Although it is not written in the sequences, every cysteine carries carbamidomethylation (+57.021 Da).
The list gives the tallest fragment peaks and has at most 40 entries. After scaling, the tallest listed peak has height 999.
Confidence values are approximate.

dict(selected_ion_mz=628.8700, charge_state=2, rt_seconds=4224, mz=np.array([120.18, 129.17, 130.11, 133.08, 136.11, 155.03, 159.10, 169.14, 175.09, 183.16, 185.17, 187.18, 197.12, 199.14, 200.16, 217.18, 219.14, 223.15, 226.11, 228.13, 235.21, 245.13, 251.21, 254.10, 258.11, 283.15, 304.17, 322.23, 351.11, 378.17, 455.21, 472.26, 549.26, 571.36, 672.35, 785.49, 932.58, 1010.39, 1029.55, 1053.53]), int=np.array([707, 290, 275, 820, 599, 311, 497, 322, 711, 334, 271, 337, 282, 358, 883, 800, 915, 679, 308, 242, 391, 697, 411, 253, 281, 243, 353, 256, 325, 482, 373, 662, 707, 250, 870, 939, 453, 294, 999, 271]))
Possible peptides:
- NIPFITVPLSR (confidence 0.99)
PTMs: none | Molecular formula: C59H97N15O15 | Precursor mass error: -2.7 ppm | Intensity explained: 36% | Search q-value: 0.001 | Protein's organism: Homo sapiens
Fragment assignments: 175.09 y1; 571.36 y5; 672.35 y6; 785.49 y7; 932.58 y8; 1029.55 y9; 228.13 b2; 200.16 a2; 455.21 b4-NH3 or y4-NH3; 472.26 y4 or b4; 120.18 immonium F

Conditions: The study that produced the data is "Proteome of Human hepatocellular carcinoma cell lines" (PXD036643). Organism of origin: Homo sapiens. Cells lysed in T-PER with sonication, FASP trypsin digestion, high-pH reversed-phase tip fractionation into six fractions; nanoLC C18 80-min gradient on Orbitrap Fusion Lumos, DDA with HCD and ion-trap MS2. Sample details: run type: fraction series; strain: HCCLM3; material: cultured cells; health: hepatocellular carcinoma; medium: DMEM with 10% fetal bovine serum; extract: whole-cell lysate tryptic peptides, high-pH reversed-phase fractionated; fraction: 1. Digestion of the proteins employed trypsin. The fragmentation method was HCD. Fragment m/z values are accurate only to about 0.5.